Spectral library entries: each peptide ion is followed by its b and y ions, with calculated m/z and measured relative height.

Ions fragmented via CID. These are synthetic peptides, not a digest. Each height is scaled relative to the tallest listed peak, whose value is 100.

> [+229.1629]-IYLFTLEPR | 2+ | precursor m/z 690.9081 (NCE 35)
272.17 64 y2
343.25 15 b1
506.32 13 b2
514.30 2 y4
615.35 5 y5
619.40 14 b3
762.41 11 y6
766.47 12 b4
867.52 12 b5
875.50 10 y7
980.60 13 b6
1038.56 35 y8
1109.64 100 b7
1206.70 2 b8

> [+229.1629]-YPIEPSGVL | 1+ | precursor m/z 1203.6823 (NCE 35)
393.23 19 b1
472.28 15 y5
490.29 4 b2
601.32 2 y6
603.37 17 b3
732.41 100 b4
811.46 36 y8
829.47 2 b5
916.50 7 b6
973.52 19 b7
1072.59 53 b8

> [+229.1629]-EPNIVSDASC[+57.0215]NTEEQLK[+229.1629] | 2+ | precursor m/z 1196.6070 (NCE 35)
359.21 16 b1
376.28 15 y1
456.27 2 b2
489.36 11 y2
570.31 17 b3
617.42 18 y3
683.39 31 b4
746.46 20 y4
782.46 37 b5
869.49 10 b6
875.50 10 y5
976.55 13 y6
984.52 95 b7
1055.56 17 b8
1090.59 13 y7
1142.59 10 b9
1250.62 15 y8
1302.62 5 b10
1337.66 30 y9
1408.69 100 y10
1416.66 7 b11
1517.71 3 b12
1523.72 18 y11
1610.75 61 y12
1646.75 12 b13
1709.82 28 y13
1775.80 12 b14
1822.91 5 y14
1903.85 9 b15
1936.95 1 y15

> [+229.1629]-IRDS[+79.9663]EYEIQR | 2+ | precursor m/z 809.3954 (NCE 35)
303.18 2 y2
343.25 7 b1
416.26 24 y3
419.21 1 y6^2+
499.36 18 b2
537.25 3 b6^2+
545.30 9 y4
560.22 3 y8^2+
614.38 100 b3
638.27 4 y9^2+
658.31 6 b8^2+
708.37 29 y5
722.34 13 b9^2+
781.38 14 b4
837.41 16 y6
910.42 13 b5
1004.41 81 y7
1073.49 6 b6
1119.44 6 y8
1202.53 15 b7
1275.54 3 y9
1315.61 6 b8
1443.67 10 b9

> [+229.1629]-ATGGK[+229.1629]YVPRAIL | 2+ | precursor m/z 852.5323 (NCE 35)
301.21 16 b1
402.26 4 b2
416.26 2 y7^2+
459.28 3 b3
472.32 2 y4
516.30 2 b4
518.81 14 b6^2+
568.35 18 b7^2+
569.38 30 y5
594.89 1 y8^2+
616.87 5 b8^2+
623.40 10 y9^2+
651.91 7 y10^2+
668.45 11 y6
694.92 41 b9^2+
702.43 25 y11^2+
730.44 58 b10^2+
786.98 100 b11^2+
831.51 36 y7
873.56 14 b5
1036.62 20 b6
1135.69 40 b7
1188.77 2 y8
1232.74 2 b8
1245.79 5 y9
1302.81 7 y10
1403.86 11 y11

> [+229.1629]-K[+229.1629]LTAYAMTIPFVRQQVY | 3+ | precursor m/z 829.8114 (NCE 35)
281.15 1 y2
401.28 3 b3^2+
409.21 1 y3
436.80 6 b4^2+
518.78 16 y8^2+
553.85 28 b6^2+
575.32 2 y9^2+
587.43 2 b1
619.37 20 b7^2+
625.85 3 y10^2+
669.90 72 b8^2+
691.37 2 y11^2+
693.37 10 y5
700.51 4 b2
726.89 36 y12^2+
774.96 5 b10^2+
792.44 6 y6
801.56 15 b3
808.42 16 y13^2+
848.50 2 b11^2+
872.60 5 b4
894.46 1 y15^2+
898.03 4 b12^2+
939.50 5 y7
951.00 1 y16^2+
976.08 6 b13^2+
1035.66 2 b5
1036.56 100 y8
1040.11 5 b14^2+
1104.14 12 b15^2+
1106.70 3 b6
1149.64 7 y9
1153.68 6 b16^2+
1237.74 1 b7
1250.69 8 y10
1338.79 2 b8
1381.73 3 y11
1451.87 4 b9
1452.77 4 y12

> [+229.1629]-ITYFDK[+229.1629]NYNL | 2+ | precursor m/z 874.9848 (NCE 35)
343.25 16 b1
444.30 11 b2
571.81 1 y7^2+
607.37 14 b3
613.86 9 b6^2+
670.88 19 b7^2+
703.86 2 y9^2+
752.42 21 b8^2+
754.43 11 b4
809.44 100 b9^2+
869.46 12 b5
880.51 31 y5
995.54 10 y6
1142.60 14 y7
1226.72 2 b6
1305.67 11 y8
1340.76 1 b7
1406.72 28 y9

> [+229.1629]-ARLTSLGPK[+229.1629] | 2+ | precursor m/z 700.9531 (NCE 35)
301.21 10 b1
322.22 3 y4^2+
336.22 1 b4^2+
365.74 2 y5^2+
376.28 75 y1
379.74 3 b5^2+
416.26 9 y6^2+
436.28 2 b6^2+
457.31 38 b2
464.79 8 b7^2+
472.80 9 y7^2+
473.33 100 y2
513.32 21 b8^2+
530.35 80 y3
550.85 14 y8^2+
570.39 20 b3
643.43 61 y4
671.44 53 b4
730.47 39 y5
758.47 20 b5
831.51 37 y6
871.56 40 b6
928.58 52 b7
944.60 58 y7
1025.63 16 b8
1100.70 6 y8

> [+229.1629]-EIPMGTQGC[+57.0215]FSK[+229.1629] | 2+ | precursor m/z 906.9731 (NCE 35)
359.21 39 b1
376.28 4 y1
463.31 6 y2
472.30 42 b2
569.35 3 b3
610.38 7 y3
671.33 14 y10^2+
700.39 8 b4
727.87 5 y11^2+
757.41 4 b5
770.41 5 y4
827.43 19 y5
858.46 4 b6
955.49 7 y6
986.52 6 b7
1043.54 2 b8
1056.53 6 y7
1113.56 19 y8
1203.57 3 b9
1244.60 5 y9
1341.65 100 y10
1350.64 3 b10
1437.67 3 b11
1454.73 10 y11

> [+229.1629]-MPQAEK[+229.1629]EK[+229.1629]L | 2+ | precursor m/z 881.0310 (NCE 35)
361.21 16 b1
458.26 1 b2
488.33 2 y4^2+
489.36 10 y2
552.86 1 y5^2+
586.32 3 b3
588.37 2 y6^2+
618.40 4 y3
636.85 2 b7^2+
652.40 4 y7^2+
657.36 2 b4
700.93 100 y8^2+
786.40 9 b5
815.48 30 b8^2+
975.66 10 y4
1104.70 3 y5
1143.66 2 b6
1175.74 4 y6
1272.70 8 b7
1400.85 44 y8

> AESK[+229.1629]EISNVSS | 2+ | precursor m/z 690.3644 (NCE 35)
292.15 2 y3
387.71 6 b5^2+
406.19 2 y4
444.26 2 b6^2+
487.77 9 b7^2+
493.23 9 y5
544.79 20 b8^2+
590.32 7 y9^2+
594.33 100 b9^2+
606.31 4 y6
637.84 100 b10^2+
645.38 7 b4
654.85 6 y10^2+
774.42 6 b5
887.50 26 b6
974.54 13 b7
1088.58 7 b8
1187.65 4 b9